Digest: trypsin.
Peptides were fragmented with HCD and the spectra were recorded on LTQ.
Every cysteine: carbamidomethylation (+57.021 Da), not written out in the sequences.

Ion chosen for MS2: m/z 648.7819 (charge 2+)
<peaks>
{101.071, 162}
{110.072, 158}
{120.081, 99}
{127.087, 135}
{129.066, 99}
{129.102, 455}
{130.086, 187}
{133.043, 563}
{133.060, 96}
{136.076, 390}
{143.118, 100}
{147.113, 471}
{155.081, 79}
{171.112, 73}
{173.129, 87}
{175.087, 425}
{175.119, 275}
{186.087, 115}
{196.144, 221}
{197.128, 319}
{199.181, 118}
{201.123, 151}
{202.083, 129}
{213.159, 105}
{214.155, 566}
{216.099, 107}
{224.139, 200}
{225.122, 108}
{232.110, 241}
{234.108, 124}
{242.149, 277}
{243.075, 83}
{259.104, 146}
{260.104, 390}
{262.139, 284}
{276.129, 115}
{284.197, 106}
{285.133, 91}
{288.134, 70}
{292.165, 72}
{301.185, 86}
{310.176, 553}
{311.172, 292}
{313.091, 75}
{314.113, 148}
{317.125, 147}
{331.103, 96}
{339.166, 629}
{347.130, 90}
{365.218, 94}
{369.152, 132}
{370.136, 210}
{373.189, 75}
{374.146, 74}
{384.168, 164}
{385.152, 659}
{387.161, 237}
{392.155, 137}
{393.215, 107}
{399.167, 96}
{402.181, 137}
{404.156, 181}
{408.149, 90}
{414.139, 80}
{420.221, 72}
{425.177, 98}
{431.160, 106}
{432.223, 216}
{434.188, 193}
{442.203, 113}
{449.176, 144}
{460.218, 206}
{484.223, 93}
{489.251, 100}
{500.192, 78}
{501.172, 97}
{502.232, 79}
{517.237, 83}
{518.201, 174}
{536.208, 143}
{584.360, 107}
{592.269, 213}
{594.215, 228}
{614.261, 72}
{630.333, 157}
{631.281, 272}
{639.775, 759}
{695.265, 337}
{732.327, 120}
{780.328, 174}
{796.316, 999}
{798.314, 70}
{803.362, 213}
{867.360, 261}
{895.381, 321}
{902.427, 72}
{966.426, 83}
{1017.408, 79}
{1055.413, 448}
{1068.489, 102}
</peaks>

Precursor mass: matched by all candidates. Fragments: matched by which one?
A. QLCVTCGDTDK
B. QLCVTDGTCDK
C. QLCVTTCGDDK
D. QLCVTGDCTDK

Selected: C, QLCVTTCGDDK. Count the b and y ions that match: 8 for A, 8 for B, 10 for C and 8 for D.

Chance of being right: 0.99
Ions assigned: 101.071 [a1], 129.102 [y1-H2O], 130.086 [y1-NH3], 133.043 [immonium C(cam)], 147.113 [y1], 214.155 [a2], 224.139 [b2-H2O], 225.122 [b2-NH3], 242.149 [b2], 262.139 [y2], 373.189 [LCV internal], 384.168 [b3-H2O], 385.152 [b3-NH3], 402.181 [b3], 434.188 [y4], 484.223 [b4-NH3], 594.215 [y5], 639.775 [p-H2O++], 695.265 [y6], 796.316 [y7], 895.381 [y8], 1017.408 [b9-H2O], 1055.413 [y9]